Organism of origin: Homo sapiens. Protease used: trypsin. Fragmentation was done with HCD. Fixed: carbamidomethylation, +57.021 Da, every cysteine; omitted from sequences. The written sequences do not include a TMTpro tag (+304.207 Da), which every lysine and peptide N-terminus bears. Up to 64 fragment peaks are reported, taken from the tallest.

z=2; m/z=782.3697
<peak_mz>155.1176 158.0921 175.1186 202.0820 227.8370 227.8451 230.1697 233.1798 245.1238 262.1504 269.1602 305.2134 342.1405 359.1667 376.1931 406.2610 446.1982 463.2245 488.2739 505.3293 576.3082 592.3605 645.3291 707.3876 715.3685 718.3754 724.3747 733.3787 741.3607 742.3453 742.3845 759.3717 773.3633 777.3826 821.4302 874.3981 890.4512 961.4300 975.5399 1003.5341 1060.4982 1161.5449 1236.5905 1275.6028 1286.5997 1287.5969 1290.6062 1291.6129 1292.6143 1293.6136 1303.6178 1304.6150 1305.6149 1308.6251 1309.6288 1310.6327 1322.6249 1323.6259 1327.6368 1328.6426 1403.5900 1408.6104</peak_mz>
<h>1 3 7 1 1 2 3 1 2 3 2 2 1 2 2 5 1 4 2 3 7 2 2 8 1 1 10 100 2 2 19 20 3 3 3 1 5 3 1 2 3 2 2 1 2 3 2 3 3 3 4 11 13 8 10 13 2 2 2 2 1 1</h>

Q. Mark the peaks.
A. {"175.1186": "y1 +R", "262.1504": "y2 +S", "376.1931": "y3 +N", "463.2245": "y4 +S", "576.3082": "y5 +L", "406.2610": "b1 +T", "505.3293": "b2 +V", "592.3605": "b3 +S", "707.3876": "b4 +D", "821.4302": "b5 +N", "158.0921": "y1-17", "245.1238": "y2-17", "359.1667": "y3-17", "446.1982": "y4-17", "645.3291": "y6-98", "759.3717": "y7-98", "874.3981": "y8-98", "961.4300": "y9-98", "1060.4982": "y10-98", "890.4512": "b6-98", "1003.5341": "b7-98", "733.3787": "precursor-98^2", "773.3633": "precursor-18^2", "202.0820": "internal-SN", "305.2134": "whole tag"}

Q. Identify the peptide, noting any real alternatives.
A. TVSDNS(+79.97)LSNSR, secure, 99%

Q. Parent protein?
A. Formin-binding protein 1 (FNBP1, Q96RU3), residues 294 to 304.

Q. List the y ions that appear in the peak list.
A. y1, y2, y3, y4 and y5.

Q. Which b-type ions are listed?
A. b1, b2, b3, b4 and b5.